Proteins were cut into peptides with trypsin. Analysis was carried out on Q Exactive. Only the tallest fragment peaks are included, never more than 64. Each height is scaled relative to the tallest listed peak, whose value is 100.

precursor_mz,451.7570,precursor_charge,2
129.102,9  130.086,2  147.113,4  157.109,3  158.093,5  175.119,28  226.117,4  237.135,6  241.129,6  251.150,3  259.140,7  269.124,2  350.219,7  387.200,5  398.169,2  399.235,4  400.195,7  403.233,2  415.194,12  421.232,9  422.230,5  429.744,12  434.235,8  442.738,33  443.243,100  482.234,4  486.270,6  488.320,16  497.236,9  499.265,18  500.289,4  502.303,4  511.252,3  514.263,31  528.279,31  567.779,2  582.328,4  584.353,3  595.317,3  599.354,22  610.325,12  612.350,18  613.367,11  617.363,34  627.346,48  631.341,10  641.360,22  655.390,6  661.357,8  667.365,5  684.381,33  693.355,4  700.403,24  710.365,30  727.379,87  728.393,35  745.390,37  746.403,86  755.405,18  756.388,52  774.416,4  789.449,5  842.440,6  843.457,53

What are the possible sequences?
RQ[Deamidated]EVLTR, near certain

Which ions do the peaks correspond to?
157.11: y1-H2O, 158.09: y1-NH3, 175.12: y1, 259.14: y2-NH3, 269.12: b2-NH3, 387.20: a3, 398.17: b3-NH3, 415.19: b3, 443.24: parent-NH3²⁺, 486.27: a4, 488.32: y4, 497.24: b4-NH3, 514.26: b4, 599.35: y5-H2O, 610.33: b5-NH3, 617.36: y5, 627.35: b5, 700.40: a6, 728.39: b6, 746.40: y6

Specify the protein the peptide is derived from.
Spectrin alpha chain, erythrocytic 1 (SPTA1, P02549), residues 28 to 34.

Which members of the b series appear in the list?
b3, b4, b5 and b6.

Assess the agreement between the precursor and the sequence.
Error +1.5 ppm vs. calculated m/z 451.7563.